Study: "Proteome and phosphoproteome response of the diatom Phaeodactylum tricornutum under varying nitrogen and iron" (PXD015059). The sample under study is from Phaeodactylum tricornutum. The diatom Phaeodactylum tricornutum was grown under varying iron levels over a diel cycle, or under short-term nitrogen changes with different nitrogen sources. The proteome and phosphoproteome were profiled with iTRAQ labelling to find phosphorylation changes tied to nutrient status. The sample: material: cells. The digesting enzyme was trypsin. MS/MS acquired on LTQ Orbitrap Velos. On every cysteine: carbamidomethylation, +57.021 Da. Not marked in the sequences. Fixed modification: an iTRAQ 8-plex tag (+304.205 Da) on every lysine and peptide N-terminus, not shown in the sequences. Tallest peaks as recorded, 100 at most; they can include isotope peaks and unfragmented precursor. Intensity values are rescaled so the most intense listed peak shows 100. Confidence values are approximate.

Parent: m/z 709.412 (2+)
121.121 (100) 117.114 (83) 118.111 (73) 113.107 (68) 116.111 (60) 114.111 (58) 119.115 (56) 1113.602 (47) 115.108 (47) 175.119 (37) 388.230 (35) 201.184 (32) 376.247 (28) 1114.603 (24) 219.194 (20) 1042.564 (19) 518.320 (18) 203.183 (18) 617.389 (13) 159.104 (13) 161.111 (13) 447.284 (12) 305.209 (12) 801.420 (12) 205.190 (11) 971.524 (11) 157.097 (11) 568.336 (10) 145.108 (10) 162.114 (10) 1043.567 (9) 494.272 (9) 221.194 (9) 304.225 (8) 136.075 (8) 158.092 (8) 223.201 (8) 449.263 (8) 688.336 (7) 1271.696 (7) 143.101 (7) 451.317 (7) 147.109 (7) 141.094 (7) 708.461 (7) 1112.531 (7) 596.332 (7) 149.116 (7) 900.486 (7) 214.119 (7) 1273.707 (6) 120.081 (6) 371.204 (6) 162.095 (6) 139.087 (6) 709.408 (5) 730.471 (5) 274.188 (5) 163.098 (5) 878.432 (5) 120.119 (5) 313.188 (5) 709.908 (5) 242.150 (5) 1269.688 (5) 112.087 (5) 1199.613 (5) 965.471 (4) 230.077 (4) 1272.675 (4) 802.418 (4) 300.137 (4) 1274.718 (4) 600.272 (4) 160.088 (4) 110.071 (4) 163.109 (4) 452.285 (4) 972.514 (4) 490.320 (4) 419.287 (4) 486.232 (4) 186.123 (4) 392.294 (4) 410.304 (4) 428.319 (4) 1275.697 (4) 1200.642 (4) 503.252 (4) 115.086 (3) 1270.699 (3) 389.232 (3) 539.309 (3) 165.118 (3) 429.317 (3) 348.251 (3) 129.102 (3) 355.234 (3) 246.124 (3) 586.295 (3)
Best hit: AAAVLANDNVR
Match probability: 99%
Alternative assignments: none
Modifications: only the fixed ones
Elemental formula: C53[13C]7H104N19[15N]O19
Calculated monoisotopic mass: 1416.7992 Da
Cleavages seen: 9 of 10
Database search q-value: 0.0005
Observed mass: 1416.809 Da
Interpreted peaks:
immonium R-NH3 112.087
reporter 113.107
reporter 114.111
reporter 115.108
reporter 116.111
reporter 117.114
reporter 118.111
reporter 119.115
reporter 120.119
reporter 121.121
y1-NH3 158.092
y1 175.119
int(AAV) 242.150
y2 274.188
cleaved tag 305.209
a1 348.251
int(AAVL) 355.234
y3-NH3 371.204
b1 376.247
y3 388.230
y3 iso1 389.232
a2 419.287
b2 447.284
y4-NH3 486.232
a3 490.320
y4 503.252
b3 518.320
y5-NH3 600.272
b4 617.389
y6 688.336
precursor++ 709.408
precursor++ iso1 709.908
b5 730.471
y7 801.420
y7 iso1 802.418
y8 900.486
y9 971.524
y10 1042.564
y10 iso1 1043.567